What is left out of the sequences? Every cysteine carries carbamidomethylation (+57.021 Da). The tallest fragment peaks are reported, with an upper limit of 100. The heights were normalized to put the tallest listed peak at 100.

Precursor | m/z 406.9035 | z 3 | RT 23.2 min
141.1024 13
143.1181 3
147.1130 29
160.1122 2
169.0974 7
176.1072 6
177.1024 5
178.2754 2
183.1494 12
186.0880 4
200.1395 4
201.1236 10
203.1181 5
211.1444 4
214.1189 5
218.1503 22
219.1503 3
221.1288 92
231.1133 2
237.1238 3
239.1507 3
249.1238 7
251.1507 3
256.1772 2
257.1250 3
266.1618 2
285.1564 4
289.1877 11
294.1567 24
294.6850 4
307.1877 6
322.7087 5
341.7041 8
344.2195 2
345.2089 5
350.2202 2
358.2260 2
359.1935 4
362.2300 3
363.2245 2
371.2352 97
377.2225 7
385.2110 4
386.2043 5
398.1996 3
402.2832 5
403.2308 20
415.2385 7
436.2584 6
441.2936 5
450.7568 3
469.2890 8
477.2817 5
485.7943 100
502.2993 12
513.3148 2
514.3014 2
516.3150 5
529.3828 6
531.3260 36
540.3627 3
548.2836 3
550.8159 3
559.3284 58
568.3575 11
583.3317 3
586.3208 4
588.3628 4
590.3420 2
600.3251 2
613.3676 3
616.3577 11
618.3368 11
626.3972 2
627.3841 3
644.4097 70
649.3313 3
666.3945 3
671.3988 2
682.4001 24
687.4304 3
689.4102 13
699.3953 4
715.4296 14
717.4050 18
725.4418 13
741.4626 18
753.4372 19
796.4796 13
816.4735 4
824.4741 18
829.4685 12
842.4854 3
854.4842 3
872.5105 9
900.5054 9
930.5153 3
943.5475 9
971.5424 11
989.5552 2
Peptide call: TFVRGGVVNAAK (almost certain)
Mods: none; Chemical formula: C54H91N17O15; Theoretical neutral mass: 1217.6881 Da; Precursor error: +0.5 ppm; Intensity explained: 42%; Backbone bonds with an ion: 9 of 11; Measured neutral mass: 1217.689 Da
Fragment matches:
y1 147.11
y2-H2O 200.14
y2-NH3 201.12
int(GGV) 214.12
y2 218.15
a2 221.13
b2-H2O 231.11
b2 249.12
int(NAA) 257.13
int(VNA) 285.16
y3 289.19
y4-NH3 386.20
y4 403.23
y9++ 436.26
y10-NH3++ 477.28
y10++ 485.79
y5 502.30
y11-NH3++ 550.82
y11++ 559.33
a6 590.34
b6-H2O 600.33
b6 618.34
a7 689.41
b7-H2O 699.40
b7 717.41
b8 816.47
y9-NH3 854.48
b9 930.52

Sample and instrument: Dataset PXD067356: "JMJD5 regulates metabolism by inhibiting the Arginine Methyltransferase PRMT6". The study's record names Homo sapiens and Mus musculus. Recorded for this sample: genotype: JMJD5 catalytically dead mutant. Protease: trypsin. Precursors were fragmented using HCD; instrument: Orbitrap Fusion Lumos.